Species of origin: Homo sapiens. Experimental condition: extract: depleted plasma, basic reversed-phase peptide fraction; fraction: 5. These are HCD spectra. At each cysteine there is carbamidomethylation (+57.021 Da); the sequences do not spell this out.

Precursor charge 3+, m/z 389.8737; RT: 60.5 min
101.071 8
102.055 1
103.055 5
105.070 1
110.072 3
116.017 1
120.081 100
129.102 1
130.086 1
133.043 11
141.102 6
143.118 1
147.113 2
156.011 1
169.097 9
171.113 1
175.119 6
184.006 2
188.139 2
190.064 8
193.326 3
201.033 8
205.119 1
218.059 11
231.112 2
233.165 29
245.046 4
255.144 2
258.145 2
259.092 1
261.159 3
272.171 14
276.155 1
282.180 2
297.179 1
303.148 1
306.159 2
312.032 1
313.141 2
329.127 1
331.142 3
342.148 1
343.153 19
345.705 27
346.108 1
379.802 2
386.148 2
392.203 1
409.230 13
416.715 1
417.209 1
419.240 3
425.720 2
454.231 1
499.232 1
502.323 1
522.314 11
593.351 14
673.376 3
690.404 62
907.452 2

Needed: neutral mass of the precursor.
From (m/z − 1.00728) × 3 we get 1166.599 Da.

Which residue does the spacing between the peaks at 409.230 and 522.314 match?
Gap 113.084: leucine or isoleucine (L/I), residue mass 113.084.

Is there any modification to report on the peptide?
Negative.

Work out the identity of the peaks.
y1 (175.119) | y2 (272.171) | y3 (409.230) | y3^2+ (205.119) | y4 (522.314) | y5 (593.351) | y5^2+ (297.179) | y6 (690.404) | y6^2+ (345.705) | y7^2+ (425.720) | y8 (907.452) | y8^2+ (454.231) | b2 (261.159) | y2-NH3 (255.144) | y3-NH3 (392.203) | y6-NH3 (673.376) | y7-NH3^2+ (417.209) | a2 (233.165) | int(PA-CO) (141.102) | int(LG-CO) (143.118) | int(PA) (169.097) | int(LG) (171.113) | int(GC-CO) (190.064) | int(GC) (218.059) | int(PAI) (282.180) | int(CPA) (329.127) | int(LGC) (331.142) | int(GCPA) (386.148) | int(PAIH) (419.240) | imm. H (110.072) | imm. F (120.081) | imm. C(cam) (133.043)

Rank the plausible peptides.
FLGCPAIHPR
Estimated probability: 0.99

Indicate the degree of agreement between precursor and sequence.
The calculated m/z equals 389.8746; accordingly, the error equals -2.2 ppm.

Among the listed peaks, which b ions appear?
b2.

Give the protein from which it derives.
N-acetylmuramoyl-L-alanine amidase (PGLYRP2, Q96PD5), residues 376 to 385.